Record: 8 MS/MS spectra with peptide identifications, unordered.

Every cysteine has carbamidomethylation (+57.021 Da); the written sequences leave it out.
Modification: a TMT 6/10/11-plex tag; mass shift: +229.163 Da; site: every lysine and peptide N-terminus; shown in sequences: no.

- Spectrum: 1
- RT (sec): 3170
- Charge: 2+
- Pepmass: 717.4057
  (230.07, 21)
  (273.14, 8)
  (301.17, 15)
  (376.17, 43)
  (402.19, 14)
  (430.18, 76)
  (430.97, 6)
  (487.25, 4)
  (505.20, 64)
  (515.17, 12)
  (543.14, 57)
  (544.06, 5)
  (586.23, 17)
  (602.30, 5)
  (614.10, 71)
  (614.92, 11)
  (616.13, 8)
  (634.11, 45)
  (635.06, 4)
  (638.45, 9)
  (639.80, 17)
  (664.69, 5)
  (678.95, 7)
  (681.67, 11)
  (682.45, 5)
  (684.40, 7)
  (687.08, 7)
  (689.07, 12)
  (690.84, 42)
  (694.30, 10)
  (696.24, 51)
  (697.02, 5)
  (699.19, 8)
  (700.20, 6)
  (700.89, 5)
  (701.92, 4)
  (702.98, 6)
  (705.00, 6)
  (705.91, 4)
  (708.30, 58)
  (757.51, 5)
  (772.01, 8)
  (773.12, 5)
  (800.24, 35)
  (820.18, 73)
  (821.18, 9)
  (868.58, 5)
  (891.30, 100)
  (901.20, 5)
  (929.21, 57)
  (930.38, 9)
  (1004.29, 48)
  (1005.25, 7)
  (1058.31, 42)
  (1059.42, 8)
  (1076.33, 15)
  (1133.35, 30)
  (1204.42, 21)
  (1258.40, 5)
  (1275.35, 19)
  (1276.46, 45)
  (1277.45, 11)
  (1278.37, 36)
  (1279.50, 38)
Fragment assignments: y1 376.17, y2 505.20, y3 634.11, y4 820.18, y5 891.30, y6 1004.29, y7 1133.35, b1 301.17, b2 430.18, b3 543.14, b4 614.10, b5 800.24, b6 929.21, b7 1058.31, y2-H2O 487.25, a1 273.14, a2 402.19, a3 515.17, a4 586.23, a6 901.20, p-H2O++ 708.30, b3 isotope 544.06, b4 isotope 614.92, y3 isotope 635.06, y4 isotope 821.18, b6 isotope 930.38, y6 isotope 1005.25, b7 isotope 1059.42
Match: AEIAWEEK
Estimated confidence: confident, 99%

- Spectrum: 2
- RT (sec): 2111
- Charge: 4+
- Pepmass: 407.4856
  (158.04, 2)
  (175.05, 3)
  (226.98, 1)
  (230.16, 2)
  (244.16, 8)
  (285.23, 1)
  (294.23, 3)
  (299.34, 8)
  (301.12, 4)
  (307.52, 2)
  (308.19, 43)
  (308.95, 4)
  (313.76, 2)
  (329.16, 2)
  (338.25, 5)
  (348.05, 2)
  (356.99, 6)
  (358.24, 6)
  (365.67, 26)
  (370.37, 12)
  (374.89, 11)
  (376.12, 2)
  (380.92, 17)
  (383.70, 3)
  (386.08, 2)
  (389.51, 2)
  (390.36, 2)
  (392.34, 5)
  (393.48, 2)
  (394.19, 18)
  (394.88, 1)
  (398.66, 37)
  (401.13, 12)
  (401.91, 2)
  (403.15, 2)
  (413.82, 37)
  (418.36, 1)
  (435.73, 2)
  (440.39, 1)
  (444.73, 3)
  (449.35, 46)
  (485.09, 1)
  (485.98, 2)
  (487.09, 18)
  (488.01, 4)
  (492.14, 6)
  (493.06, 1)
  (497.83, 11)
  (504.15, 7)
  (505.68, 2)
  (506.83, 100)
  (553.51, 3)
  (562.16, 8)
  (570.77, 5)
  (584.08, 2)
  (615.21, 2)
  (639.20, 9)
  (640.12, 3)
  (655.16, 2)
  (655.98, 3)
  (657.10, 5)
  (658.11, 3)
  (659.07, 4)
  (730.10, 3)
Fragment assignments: y4++ 370.37, y5++ 413.82, y6++ 449.35, y7++ 506.83, y8+++ 380.92, b1 301.12, b3 487.09, b4++ 308.19, b5++ 365.67, b6++ 401.13, b7++ 444.73, y7-H2O++ 497.83, b3 isotope 488.01
Match: AGEQDASIHLK
Estimated confidence: confident, 99%

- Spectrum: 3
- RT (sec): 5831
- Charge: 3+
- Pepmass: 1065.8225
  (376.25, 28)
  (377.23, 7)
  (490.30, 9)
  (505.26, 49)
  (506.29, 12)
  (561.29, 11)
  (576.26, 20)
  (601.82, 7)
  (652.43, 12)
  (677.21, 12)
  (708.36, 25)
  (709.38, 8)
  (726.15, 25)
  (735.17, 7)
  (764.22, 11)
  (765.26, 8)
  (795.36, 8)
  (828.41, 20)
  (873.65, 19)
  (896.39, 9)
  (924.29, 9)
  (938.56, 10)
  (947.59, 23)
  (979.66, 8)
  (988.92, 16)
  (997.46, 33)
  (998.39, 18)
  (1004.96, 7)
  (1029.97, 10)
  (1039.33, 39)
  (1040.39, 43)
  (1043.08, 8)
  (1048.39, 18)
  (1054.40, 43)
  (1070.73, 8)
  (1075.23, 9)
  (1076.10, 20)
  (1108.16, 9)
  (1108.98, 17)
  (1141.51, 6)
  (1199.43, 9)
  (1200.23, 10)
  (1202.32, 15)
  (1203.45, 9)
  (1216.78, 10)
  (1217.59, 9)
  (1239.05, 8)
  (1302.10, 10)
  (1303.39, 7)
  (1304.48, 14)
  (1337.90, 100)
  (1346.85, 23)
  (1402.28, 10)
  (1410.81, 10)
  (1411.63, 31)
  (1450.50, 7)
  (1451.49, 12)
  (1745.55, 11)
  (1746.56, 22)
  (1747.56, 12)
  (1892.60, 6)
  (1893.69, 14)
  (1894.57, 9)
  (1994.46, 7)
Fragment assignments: y1 376.25, y2 505.26, y3 576.26, y4 677.21, y5 764.22, y6 924.29, y7 1039.33, y8 1202.32, y8++ 601.82, y9 1303.39, y9++ 652.43, y10 1450.50, b2 490.30, b3 561.29, b4 708.36, b5 795.36, b6 896.39, b8 1054.40, b9 1141.51, b14++ 873.65, b15 1892.60, b19++ 1216.78, b23++ 1410.81, b7 or b16++ 997.46, y2 isotope 506.29, b4 isotope 709.38, y8 isotope 1203.45
Match: FLAFSTTGSDDDCVFTYDCSTAEK
Estimated confidence: confident, 99%

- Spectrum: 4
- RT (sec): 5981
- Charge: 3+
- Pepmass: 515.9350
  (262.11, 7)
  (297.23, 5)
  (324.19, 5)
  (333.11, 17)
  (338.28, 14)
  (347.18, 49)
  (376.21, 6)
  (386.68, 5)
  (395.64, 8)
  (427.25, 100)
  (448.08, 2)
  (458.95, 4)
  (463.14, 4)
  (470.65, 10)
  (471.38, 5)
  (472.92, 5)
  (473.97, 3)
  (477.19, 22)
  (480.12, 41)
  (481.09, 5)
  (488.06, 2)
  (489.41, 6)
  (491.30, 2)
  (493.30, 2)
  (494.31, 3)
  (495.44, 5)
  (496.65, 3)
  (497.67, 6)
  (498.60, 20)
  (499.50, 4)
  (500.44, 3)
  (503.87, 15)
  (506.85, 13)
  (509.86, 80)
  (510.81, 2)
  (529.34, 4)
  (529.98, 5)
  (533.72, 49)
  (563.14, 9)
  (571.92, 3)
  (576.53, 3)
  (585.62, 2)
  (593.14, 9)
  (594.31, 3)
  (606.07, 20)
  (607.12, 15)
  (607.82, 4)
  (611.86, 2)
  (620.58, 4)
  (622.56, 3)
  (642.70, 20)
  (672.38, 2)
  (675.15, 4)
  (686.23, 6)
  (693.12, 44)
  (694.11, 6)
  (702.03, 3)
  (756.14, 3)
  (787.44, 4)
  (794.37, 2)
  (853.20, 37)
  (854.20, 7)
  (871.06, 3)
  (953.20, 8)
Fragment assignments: y3 333.11, y4 480.12, y5 593.14, y6 756.14, y7 853.20, y7++ 427.25, y8++ 470.65, b2 458.95, b3 606.07, b4 693.12, b4++ 347.18, b6 953.20, b6++ 477.19, b7++ 533.72, b9++ 642.70, b4-H2O 675.15, p-H2O+++ 509.86, y4 isotope 481.09, y5 isotope 594.31, b4 isotope 694.11, y7 isotope 854.20
Match: DNFSPYLFASR
Estimated confidence: confident, 99%

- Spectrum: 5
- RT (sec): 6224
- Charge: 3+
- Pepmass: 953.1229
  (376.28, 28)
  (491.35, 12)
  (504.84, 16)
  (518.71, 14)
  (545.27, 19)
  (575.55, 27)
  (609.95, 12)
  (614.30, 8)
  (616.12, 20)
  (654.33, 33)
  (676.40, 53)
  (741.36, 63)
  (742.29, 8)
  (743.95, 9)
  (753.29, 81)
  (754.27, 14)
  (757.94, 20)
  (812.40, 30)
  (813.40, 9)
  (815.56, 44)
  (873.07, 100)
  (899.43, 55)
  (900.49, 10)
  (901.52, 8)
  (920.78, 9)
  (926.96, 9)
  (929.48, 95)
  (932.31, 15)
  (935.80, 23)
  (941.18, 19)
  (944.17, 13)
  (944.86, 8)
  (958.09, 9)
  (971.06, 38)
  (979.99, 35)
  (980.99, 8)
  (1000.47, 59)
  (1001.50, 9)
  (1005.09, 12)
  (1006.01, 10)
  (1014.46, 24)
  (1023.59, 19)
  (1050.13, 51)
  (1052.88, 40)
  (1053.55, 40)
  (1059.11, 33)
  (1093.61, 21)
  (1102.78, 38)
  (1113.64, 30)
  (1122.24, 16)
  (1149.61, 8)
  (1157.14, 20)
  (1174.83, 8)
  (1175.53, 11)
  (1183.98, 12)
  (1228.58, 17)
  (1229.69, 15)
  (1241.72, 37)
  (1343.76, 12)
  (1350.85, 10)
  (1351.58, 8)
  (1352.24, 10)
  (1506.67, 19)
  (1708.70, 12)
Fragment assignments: y1 376.28, y2 491.35, y3 654.33, y4 741.36, y5 812.40, y6 899.43, y7 1000.47, y8 1113.64, y9 1228.58, y10 1343.76, y11 1506.67, y13 1708.70, y16++ 1052.88, y18++ 1157.14, b3 545.27, b5 753.29, b7++ 518.71, b8 1149.61, b8++ 575.55, b10 1351.58, b10++ 676.40, b11++ 757.94, b12++ 815.56, b13++ 873.07, b14++ 929.48, b15++ 979.99, b16++ 1023.59, b17++ 1059.11, b18++ 1102.78, b19++ 1183.98, b20++ 1241.72, b15-H2O++ 971.06, b16-H2O++ 1014.46, b17-H2O++ 1050.13, b18-H2O++ 1093.61, b19-H2O++ 1174.83, y4 isotope 742.29, b5 isotope 754.27, y5 isotope 813.40, y6 isotope 900.49, y7 isotope 1001.50, y9 isotope 1229.69
Match: DAEAHPWLSDYDDLTSASYDK
Estimated confidence: confident, 99%

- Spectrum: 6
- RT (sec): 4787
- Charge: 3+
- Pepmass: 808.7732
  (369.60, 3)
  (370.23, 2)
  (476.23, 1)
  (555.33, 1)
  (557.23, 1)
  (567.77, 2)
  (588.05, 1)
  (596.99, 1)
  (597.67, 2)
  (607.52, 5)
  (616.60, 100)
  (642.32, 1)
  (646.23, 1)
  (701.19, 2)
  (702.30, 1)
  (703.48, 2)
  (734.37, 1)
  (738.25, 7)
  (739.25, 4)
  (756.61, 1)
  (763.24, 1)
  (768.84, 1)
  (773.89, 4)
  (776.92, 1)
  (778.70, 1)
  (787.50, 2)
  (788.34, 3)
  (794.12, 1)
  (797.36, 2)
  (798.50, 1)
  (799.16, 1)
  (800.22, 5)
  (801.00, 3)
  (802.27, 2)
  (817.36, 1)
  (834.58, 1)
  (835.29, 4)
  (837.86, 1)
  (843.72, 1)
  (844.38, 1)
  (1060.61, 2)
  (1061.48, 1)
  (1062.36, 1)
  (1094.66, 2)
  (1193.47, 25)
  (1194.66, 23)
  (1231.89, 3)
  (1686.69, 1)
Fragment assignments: y5 738.25, y5++ 369.60, y9++ 567.77, y10++ 616.60, b9 1193.47, y10-H2O++ 607.52, b9 isotope 1194.66
Match: EGPEPPEEVPPPTTPPAPK
Estimated confidence: fairly confident, 90%

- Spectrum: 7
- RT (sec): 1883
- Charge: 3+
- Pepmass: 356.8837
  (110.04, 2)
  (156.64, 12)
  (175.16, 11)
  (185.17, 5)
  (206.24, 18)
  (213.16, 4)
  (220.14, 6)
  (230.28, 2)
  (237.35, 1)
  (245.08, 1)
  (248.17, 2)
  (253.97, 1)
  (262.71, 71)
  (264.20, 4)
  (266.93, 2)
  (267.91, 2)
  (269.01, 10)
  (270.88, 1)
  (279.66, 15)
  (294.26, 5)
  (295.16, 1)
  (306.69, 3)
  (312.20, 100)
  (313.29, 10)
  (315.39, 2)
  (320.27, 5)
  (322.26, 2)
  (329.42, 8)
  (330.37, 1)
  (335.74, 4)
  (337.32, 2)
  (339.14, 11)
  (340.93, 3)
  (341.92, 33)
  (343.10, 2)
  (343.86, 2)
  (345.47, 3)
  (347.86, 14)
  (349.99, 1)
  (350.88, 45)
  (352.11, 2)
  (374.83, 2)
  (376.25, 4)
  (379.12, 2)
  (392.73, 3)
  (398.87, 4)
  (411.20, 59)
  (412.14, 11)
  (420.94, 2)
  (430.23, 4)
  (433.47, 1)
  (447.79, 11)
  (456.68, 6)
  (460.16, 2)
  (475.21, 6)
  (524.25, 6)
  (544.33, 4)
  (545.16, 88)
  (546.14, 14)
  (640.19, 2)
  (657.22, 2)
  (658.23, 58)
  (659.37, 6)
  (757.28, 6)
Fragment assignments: y1 175.16, y2 312.20, y2++ 156.64, y3 411.20, y3++ 206.24, y4 524.25, y4++ 262.71, y5++ 320.27, b2 430.23, b3 545.16, b4 658.23, b5 757.28, b6++ 447.79, b1 or b4++ 329.42, p-H2O+++ 350.88, imm(H) 110.04, y3 isotope 412.14, b3 isotope 546.14, b4 isotope 659.37
Match: VTDLVHR
Estimated confidence: confident, 99%

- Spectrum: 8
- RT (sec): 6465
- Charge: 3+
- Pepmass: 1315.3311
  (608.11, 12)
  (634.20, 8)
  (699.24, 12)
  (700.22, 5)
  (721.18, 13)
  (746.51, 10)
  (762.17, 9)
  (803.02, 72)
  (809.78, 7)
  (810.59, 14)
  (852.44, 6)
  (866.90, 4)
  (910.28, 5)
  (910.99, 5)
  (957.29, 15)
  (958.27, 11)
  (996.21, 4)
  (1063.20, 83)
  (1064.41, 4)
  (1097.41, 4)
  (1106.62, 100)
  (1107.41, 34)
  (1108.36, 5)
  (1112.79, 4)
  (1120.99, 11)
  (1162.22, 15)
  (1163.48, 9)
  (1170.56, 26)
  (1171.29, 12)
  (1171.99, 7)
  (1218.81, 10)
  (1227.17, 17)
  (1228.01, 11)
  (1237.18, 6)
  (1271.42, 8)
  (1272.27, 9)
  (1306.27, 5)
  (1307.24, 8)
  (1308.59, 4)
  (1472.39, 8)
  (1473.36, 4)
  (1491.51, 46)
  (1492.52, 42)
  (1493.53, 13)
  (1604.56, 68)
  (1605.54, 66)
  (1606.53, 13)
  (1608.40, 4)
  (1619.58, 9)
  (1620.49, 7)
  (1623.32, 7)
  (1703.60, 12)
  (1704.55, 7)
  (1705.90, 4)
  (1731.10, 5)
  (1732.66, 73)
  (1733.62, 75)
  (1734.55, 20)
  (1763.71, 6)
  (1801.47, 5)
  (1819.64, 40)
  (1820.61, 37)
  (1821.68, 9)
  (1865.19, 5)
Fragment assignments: y7 762.17, y9 996.21, y14 1491.51, y14++ 746.51, y15 1604.56, y15++ 803.02, y16 1703.60, y16++ 852.44, y18++ 957.29, y20++ 1063.20, y21++ 1106.62, y22++ 1163.48, y30++ 1623.32, y34++ 1801.47, b5 699.24, b10 1271.42, b12 1472.39, b13 1619.58, b14 1732.66, b15 1819.64, b15++ 910.28, b19++ 1120.99, b20++ 1170.56, b21++ 1227.17, b5 isotope 700.22, b12 isotope 1473.36, y14 isotope 1492.52, y15 isotope 1605.54, b13 isotope 1620.49, y16 isotope 1704.55, b14 isotope 1733.62, b15 isotope 1820.61
Match: IVADAPSCDISNFISPNPIVLPSPLTSFGGSCPER
Estimated confidence: fairly confident, 90%

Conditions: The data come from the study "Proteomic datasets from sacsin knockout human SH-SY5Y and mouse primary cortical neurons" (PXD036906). Material from Mus musculus was analysed. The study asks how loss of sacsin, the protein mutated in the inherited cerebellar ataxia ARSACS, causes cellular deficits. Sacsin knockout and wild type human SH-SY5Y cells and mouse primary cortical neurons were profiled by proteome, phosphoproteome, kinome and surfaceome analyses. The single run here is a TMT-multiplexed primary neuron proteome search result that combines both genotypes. The sample was digested using trypsin. MS2 fragmentation method: CID. MS2 resolution: low (0.5 m/z tolerance).